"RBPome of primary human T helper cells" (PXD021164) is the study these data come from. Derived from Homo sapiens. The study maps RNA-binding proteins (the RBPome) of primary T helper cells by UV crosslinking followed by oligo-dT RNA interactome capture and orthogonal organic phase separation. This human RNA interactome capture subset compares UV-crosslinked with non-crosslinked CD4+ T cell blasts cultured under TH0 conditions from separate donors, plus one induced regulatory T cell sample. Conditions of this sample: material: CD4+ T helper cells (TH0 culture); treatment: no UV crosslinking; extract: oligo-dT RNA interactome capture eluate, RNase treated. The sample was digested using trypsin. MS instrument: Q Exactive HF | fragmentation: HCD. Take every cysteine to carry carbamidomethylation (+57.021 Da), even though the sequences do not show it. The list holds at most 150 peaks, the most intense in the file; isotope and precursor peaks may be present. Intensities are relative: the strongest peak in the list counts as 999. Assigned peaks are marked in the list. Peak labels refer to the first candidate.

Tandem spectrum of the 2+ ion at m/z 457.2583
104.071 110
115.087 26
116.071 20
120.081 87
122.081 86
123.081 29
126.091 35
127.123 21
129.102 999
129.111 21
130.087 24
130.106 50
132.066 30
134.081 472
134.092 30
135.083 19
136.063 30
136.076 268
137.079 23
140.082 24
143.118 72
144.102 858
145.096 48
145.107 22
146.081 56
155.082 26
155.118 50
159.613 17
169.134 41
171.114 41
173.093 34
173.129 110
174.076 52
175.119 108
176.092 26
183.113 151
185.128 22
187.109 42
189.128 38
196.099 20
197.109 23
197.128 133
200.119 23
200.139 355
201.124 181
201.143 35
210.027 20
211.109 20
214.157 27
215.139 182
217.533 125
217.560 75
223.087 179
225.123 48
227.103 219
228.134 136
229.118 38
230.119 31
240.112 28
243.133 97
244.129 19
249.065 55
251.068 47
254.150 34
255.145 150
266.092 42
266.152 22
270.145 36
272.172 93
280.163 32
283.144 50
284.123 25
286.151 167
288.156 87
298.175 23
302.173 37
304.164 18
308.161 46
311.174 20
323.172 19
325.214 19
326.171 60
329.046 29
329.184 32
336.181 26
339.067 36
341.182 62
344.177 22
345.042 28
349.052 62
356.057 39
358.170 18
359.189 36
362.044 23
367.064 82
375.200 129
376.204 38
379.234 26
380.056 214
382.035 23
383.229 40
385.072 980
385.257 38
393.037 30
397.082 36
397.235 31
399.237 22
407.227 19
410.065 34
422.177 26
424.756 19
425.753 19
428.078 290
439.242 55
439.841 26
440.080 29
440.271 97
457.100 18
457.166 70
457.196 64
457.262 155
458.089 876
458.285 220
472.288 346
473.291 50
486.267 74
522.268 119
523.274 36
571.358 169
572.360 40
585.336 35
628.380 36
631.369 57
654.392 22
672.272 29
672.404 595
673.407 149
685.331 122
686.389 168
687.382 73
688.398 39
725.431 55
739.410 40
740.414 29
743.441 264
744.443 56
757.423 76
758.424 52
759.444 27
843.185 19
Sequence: unknown